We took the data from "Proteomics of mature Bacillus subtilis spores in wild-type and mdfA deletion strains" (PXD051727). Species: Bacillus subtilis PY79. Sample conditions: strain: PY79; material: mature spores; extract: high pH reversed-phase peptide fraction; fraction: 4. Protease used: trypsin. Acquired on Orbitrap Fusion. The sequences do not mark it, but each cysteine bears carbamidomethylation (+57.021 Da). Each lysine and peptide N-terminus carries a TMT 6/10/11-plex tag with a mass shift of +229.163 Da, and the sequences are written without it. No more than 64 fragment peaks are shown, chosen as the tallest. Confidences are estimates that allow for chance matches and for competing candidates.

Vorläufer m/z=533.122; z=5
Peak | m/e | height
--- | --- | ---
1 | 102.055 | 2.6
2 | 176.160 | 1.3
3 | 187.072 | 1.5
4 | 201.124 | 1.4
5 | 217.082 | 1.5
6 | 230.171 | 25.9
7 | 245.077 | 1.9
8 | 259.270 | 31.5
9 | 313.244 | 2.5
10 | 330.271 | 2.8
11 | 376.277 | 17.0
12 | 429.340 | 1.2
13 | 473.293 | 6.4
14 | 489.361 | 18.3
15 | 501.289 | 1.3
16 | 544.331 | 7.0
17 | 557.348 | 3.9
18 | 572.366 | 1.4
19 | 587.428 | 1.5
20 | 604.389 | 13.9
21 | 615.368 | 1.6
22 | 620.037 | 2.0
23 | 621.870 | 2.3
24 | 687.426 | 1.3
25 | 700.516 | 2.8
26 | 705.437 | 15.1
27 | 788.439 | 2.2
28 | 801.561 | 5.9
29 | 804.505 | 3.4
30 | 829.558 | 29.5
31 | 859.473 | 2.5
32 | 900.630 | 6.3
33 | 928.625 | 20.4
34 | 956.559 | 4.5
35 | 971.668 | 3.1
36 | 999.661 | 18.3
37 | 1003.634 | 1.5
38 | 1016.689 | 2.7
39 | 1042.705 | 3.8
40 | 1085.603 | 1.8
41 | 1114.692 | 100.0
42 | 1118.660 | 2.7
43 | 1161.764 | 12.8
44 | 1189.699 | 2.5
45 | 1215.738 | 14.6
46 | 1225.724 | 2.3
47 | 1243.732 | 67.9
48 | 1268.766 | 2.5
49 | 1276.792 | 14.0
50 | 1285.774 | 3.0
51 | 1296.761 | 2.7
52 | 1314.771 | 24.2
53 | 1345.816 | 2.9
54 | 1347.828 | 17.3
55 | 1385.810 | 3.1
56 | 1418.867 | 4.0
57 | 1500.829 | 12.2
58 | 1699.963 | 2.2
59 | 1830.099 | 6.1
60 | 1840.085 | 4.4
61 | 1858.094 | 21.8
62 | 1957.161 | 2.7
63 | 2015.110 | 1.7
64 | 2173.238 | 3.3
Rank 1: KLEVADEAADKVTDLK 0.99
Modifications: only the fixed ones | Formula: C107[13C]16H209N23[15N]4O36 | Share of listed intensity explained: 86% | Bond coverage: 15 of 15 | From protein: Probable spore germination lipoprotein YhcN (yhcN, P54598) | Protein positions: 80-95 | Neutral mass: 2660.574 Da | Stretches of unproven order: none
What each peak is: 102.055 -> imm(E) | 187.072 -> AD internal | 201.124 -> VT internal | 217.082 -> TD internal | 230.171 -> whole tag | 245.077 -> DE internal | 376.277 -> y1 | 473.293 -> DK internal | 489.361 -> y2 | 544.331 -> ADK internal | 572.366 -> DKV internal | 587.428 -> b1 | 604.389 -> y3 | 615.368 -> AADK internal | 620.037 -> b11 3+ | 687.426 -> y4-H2O | 700.516 -> b2 | 705.437 -> y4 | 801.561 -> a3 | 804.505 -> y5 | 829.558 -> b3 | 900.630 -> a4 | 928.625 -> b4 | 971.668 -> a5 | 999.661 -> b5 | 1114.692 -> b6 | 1161.764 -> y6 | 1215.738 -> a7 | 1225.724 -> b7-H2O | 1243.732 -> b7 | 1276.792 -> y7 | 1296.761 -> b8-H2O | 1314.771 -> b8 | 1347.828 -> y8 | 1385.810 -> b9 | 1418.867 -> y9 | 1500.829 -> b10 | 1830.099 -> a11 | 1840.085 -> b11-H2O | 1858.094 -> b11 | 1957.161 -> b12 | 2173.238 -> b14